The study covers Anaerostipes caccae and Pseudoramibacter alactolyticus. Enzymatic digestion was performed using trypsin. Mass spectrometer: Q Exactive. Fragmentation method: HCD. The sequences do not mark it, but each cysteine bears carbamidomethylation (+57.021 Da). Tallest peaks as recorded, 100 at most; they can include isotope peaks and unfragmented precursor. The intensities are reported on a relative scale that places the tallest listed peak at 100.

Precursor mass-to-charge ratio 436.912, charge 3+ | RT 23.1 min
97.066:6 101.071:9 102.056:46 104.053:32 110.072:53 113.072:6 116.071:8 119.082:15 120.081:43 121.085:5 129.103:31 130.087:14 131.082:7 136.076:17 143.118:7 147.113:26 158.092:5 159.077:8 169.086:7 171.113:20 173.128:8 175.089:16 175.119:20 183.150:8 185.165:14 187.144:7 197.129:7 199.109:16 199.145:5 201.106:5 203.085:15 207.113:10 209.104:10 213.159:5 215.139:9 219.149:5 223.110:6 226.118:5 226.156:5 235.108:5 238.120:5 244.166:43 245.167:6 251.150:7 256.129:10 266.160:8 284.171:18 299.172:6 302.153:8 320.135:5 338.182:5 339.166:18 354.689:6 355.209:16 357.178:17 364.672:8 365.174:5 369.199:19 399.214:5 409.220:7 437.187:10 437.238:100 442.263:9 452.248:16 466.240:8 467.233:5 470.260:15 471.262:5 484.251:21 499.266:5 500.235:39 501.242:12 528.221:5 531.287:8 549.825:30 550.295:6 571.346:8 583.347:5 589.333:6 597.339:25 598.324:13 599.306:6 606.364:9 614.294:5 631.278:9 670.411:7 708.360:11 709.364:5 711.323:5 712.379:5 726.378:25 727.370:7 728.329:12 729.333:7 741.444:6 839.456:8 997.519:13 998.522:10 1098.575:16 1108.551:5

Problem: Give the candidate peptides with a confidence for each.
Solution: IPTGTIELEAHK
Probability correct: 0.99
Could also be: -

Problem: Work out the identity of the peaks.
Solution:
110.072 H immonium
102.056 E immonium
129.103 y1-H2O
147.113 y1
726.378 y6
597.339 y5
484.251 y4
284.171 y2
357.178 int. PTGT
355.209 y3
1098.575 y10
452.248 b5-H2O
470.260 b5
130.087 y1-NH3
997.519 y9
598.324 y11²⁺
708.360 y6-H2O
256.129 int. PTG
998.522 y9 13C
442.263 a5
266.160 y2-H2O
839.456 y7
183.150 a2
466.240 y4-H2O
299.172 y5²⁺
599.306 int. PTGTIE
354.689 y6-H2O²⁺
499.266 y9²⁺
471.262 b5 13C
709.364 y6-H2O 13C
583.347 b6
712.379 b7
238.120 int. PTG-H2O
467.233 y4-NH3
338.182 y3-NH3
399.214 y11³⁺